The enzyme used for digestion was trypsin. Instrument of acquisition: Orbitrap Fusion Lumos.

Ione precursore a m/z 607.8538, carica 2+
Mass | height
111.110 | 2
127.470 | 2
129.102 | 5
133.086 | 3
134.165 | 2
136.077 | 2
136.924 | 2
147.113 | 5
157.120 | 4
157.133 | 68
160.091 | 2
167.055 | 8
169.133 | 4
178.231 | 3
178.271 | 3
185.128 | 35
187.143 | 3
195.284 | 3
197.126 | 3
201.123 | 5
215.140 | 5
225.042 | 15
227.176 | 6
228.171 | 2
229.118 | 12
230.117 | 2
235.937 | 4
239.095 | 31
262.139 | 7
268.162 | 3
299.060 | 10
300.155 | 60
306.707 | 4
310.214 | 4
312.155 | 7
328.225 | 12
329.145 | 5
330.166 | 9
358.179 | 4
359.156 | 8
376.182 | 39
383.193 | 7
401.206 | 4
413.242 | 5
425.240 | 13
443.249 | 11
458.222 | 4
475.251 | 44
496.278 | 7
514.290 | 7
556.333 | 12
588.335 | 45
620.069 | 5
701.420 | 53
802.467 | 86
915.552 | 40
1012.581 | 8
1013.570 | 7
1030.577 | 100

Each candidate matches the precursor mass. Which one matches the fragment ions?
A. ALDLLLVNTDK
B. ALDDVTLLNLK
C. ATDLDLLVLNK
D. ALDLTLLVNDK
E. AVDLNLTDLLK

Chosen: D (ALDLTLLVNDK).

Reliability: 99%
Peak identities: {"y1": 147.113, "y2": 262.139, "y3": 376.182, "y4": 475.251, "y5": 588.335, "y6": 701.420, "y7": 802.467, "y8": 915.552, "y9": 1030.577, "b2": 185.128, "b3": 300.155, "b4": 413.242, "b5": 514.290, "y1-H2O": 129.102, "y3-NH3": 359.156, "y4-NH3": 458.222, "b5-H2O": 496.278, "a2": 157.133, "int. LT-CO": 187.143, "int. LT-H2O": 197.126, "int. LD-CO": 201.123, "int. LT": 215.140, "int. LL": 227.176, "int. LD": 229.118, "int. LTL-H2O": 310.214, "int. DLT-H2O": 312.155, "int. LTL": 328.225, "int. VND": 329.145, "int. DLT": 330.166, "int. LDLT": 443.249}